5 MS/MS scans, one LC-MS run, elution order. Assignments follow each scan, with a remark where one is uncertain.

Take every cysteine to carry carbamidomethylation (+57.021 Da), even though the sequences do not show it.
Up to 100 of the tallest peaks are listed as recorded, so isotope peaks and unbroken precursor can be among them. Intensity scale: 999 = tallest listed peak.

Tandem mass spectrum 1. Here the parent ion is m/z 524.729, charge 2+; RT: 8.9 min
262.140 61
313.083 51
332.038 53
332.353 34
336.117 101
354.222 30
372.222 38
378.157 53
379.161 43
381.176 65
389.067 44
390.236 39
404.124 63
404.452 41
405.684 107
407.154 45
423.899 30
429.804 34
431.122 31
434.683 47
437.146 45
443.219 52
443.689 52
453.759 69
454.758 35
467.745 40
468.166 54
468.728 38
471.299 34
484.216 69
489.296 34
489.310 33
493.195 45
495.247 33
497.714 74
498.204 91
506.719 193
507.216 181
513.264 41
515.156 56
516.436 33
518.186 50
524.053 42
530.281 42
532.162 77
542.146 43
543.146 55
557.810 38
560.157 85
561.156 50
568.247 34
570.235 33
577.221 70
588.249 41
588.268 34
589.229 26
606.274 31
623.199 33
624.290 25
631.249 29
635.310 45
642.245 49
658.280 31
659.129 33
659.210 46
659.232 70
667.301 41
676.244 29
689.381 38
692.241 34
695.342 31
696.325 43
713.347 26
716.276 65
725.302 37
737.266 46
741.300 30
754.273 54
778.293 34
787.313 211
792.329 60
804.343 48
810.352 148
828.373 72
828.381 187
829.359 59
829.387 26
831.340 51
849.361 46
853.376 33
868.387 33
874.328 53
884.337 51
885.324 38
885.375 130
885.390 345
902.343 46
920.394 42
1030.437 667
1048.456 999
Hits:
  YGDAEVKDK with an aluminium ion in place of three protons (+23.958 Da) (unlocalised): highly likely
Peak labels:
y2 262.140
b3 336.117
y3-H2O 372.222
a4 379.161
y3 390.236
y7-H2O++ 405.684
b4 407.154
y8-NH3++ 434.683
y4-H2O 471.299
y4 489.310
a5 532.162
b5-H2O 542.146
b5 560.157
b5 isotope 561.156
y5-H2O 624.290
b6 659.232
y6-H2O 695.342
y6-NH3 696.325
y6 713.347
b7 787.313
y7-H2O 810.352
y7 828.373
b8-H2O 884.337
b8-NH3 885.324
y8 885.390
b8 902.343
precursor 1048.456

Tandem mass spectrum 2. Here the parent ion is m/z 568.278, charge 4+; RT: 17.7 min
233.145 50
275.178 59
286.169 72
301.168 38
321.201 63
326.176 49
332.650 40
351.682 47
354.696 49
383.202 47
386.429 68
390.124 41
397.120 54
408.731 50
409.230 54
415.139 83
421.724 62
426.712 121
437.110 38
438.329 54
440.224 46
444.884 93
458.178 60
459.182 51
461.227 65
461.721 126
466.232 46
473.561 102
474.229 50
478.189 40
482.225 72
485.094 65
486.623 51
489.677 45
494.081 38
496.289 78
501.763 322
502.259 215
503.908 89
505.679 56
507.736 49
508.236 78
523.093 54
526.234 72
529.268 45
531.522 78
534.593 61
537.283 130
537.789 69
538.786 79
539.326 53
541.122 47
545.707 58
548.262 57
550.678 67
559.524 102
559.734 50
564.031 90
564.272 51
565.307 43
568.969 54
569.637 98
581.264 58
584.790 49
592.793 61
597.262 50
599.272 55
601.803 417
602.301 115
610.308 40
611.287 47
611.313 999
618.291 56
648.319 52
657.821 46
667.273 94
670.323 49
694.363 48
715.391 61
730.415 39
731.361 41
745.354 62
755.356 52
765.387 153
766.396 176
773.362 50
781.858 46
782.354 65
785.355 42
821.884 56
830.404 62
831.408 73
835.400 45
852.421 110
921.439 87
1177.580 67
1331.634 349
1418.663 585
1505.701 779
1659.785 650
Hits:
  ERPIDPGSSEEAWAKNRN[Deamidated]GR: about even
  ERPIDPGSSEEAWAKN[Deamidated]RNGR: about even
Peak labels (first sequence):
b3 383.202
y7++ 408.731
b8++ 426.712
b9-H2O++ 461.227
b9-NH3++ 461.721
y12+++ 473.561
b4 496.289
y8++ 501.763
b10-NH3++ 526.234
y9++ 537.283
y9++ isotope 537.789
precursor-NH3++++ 564.031
y10-H2O++ 592.793
b11++ 599.272
y10++ 601.803
y10++ isotope 602.301
b5 611.313
y11-NH3++ 657.821
b7 765.387
y14-NH3++ 773.362
y14++ 781.858
y14++ isotope 782.354
y15-NH3++ 821.884
y15++ 830.404
b8-NH3 835.400
b8 852.421
b9-H2O 921.439
y11 1331.634
y12 1418.663
y13 1505.701
y15 1659.785

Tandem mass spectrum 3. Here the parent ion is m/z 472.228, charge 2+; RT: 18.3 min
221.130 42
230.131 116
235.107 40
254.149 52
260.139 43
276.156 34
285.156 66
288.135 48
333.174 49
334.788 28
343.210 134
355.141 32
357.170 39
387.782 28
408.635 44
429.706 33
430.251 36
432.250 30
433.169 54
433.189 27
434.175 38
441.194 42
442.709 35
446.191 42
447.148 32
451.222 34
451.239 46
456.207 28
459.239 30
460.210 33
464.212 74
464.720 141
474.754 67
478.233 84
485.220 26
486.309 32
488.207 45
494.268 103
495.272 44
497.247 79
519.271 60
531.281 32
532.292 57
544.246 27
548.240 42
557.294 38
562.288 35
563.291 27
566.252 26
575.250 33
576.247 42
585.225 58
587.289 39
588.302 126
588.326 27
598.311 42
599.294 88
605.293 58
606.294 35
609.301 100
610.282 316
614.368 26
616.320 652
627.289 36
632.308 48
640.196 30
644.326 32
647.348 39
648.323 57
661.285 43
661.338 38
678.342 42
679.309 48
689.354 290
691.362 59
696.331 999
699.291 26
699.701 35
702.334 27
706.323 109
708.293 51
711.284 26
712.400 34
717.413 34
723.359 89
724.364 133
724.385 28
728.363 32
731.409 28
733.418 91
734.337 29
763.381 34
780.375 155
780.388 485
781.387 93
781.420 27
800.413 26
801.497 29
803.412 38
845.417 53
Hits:
  YGLNYGEK: more likely than not
Peak labels:
y2 276.156
y3 333.174
y4-H2O 478.233
y5 610.282
y6 723.359
y7 780.388
y7 isotope 781.387

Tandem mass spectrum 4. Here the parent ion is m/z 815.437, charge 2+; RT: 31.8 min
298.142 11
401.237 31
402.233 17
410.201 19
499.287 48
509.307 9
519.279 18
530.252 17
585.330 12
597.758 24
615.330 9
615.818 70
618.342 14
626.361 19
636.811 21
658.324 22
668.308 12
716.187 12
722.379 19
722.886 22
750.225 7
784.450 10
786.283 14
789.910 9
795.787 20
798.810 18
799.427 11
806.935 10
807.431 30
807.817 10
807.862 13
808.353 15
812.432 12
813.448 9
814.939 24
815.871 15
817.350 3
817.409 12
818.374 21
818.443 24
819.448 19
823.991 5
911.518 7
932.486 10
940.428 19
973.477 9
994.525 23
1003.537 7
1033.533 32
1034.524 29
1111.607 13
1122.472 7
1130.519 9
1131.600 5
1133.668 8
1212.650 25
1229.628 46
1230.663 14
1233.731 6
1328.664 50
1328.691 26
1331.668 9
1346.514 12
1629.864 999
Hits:
  SVLTPEAQSVVTEAAK: highly likely
Termini: one end was not made by the enzyme
Residues whose order the peaks leave open: S1-V2, L3-T4, P5-E6, Q8-V10, E13-K16
Peak labels:
b4 401.237
y5 519.279
y12++ 615.330
y6 618.342
y14++ 722.379
y14++ isotope 722.886
precursor-NH3++ 806.935
y9 932.486
b10-H2O 994.525
y10 1003.537
b11 1111.607
b12 1212.650
y12 1229.628
precursor 1629.864

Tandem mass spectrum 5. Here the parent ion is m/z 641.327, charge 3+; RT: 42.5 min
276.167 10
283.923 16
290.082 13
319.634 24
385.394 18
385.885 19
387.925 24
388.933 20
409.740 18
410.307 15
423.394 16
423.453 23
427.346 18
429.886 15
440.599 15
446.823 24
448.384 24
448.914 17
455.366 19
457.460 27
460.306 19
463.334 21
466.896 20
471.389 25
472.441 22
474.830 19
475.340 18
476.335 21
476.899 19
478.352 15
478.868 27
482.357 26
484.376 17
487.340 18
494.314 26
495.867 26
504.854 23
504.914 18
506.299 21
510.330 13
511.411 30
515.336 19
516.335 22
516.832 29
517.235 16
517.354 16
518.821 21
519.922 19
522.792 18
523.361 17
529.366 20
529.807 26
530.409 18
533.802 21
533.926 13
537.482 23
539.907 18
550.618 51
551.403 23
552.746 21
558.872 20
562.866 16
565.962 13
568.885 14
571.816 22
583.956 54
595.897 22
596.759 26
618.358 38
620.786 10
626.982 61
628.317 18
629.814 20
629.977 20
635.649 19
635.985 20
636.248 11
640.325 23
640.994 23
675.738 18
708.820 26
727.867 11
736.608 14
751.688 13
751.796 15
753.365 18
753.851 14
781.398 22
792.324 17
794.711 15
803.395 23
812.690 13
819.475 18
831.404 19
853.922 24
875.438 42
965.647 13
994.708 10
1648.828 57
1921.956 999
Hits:
  TATPVEEIPQSIQTLTR with a calcium ion in place of two protons (+37.947 Da); the site is not settled: less likely
  MRVVRLGSEVDFDGWR: less likely
Peak labels (first sequence):
y2 276.167
y7++ 409.740
y5 618.358
precursor-NH3+++ 635.649
precursor-NH3+++ isotope 635.985
y15++ 875.438
y14 1648.828
precursor 1921.956

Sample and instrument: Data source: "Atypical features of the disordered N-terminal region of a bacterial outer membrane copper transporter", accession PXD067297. This one is from Caulobacter vibrioides NA1000. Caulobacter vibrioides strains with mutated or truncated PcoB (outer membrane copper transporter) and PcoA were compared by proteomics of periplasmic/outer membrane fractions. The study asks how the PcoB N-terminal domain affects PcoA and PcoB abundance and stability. Sample details: strain: NA1000; medium: PYE. Digestion protease: trypsin. Instrument: timsTOF Pro.